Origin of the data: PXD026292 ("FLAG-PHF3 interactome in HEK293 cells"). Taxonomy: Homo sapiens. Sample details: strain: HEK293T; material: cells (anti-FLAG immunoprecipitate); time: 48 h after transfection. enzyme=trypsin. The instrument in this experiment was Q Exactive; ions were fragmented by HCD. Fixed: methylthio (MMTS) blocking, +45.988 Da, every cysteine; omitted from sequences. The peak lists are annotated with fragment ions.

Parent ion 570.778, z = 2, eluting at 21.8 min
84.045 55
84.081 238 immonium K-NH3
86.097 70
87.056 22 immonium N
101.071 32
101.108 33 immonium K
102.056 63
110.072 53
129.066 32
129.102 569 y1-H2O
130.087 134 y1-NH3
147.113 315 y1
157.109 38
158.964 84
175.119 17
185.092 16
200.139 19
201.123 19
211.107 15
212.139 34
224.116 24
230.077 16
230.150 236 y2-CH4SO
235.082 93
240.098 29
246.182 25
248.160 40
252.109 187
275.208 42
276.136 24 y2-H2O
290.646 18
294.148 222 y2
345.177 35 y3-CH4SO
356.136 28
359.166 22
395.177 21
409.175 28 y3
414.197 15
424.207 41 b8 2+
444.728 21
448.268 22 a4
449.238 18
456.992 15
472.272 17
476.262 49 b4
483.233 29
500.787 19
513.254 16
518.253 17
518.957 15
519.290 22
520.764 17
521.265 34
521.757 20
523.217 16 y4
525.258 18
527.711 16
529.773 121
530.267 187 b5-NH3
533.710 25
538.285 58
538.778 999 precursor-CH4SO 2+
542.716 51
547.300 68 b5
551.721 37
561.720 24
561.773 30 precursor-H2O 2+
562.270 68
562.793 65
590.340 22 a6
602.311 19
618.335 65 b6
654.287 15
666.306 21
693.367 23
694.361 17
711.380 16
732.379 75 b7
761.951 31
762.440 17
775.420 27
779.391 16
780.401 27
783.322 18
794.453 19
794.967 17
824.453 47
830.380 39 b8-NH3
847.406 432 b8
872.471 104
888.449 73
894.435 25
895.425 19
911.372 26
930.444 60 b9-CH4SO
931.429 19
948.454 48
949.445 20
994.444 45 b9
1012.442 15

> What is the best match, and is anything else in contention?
{"RYGVAANN(deam)M(ox)K": "confident"}

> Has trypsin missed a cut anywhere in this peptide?
1, namely after R1.